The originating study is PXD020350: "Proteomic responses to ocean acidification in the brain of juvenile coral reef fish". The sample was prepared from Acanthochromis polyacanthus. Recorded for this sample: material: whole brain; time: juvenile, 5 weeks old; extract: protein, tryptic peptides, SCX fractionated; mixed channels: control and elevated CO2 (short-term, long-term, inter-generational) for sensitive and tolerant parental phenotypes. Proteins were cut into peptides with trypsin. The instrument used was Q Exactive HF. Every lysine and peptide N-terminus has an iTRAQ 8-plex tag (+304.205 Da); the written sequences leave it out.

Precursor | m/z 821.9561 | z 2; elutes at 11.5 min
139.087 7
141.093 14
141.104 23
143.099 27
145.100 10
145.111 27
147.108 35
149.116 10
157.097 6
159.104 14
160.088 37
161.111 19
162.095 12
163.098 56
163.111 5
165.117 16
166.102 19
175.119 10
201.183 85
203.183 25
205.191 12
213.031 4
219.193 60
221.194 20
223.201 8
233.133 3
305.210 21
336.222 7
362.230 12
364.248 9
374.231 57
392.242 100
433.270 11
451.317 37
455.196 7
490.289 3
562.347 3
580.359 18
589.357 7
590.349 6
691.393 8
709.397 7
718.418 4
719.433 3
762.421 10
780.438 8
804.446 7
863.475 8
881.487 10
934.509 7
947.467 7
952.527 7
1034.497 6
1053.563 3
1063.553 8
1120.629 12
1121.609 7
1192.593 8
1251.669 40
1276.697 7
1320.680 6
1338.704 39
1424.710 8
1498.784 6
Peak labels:
451.32 y1 +K
580.36 y2 +E
709.40 y3 +E
780.44 y4 +A
881.49 y5 +T
952.53 y6 +A
1053.56 y7 +T
1251.67 y9 +PT
392.24 b1 +S
590.35 b3 +PT
691.39 b4 +T
762.42 b5 +A
863.48 b6 +T
934.51 b7 +A
1063.55 b8 +E
1192.59 b9 +E
364.25 a1
562.35 a3
305.21 tag ion
First choice: SPTTATAEEK (confidence 0.99)
Formula: C56[13C]14H119N17[15N]2O25; Share of listed intensity explained: 29%; Source protein: Neuromodulin (A0A3Q1GSC1); Location: 181-190; Taxon: Acanthochromis polyacanthus; Neutral mass: 1641.898 Da; Order not fixed by the main ion series: P2-T3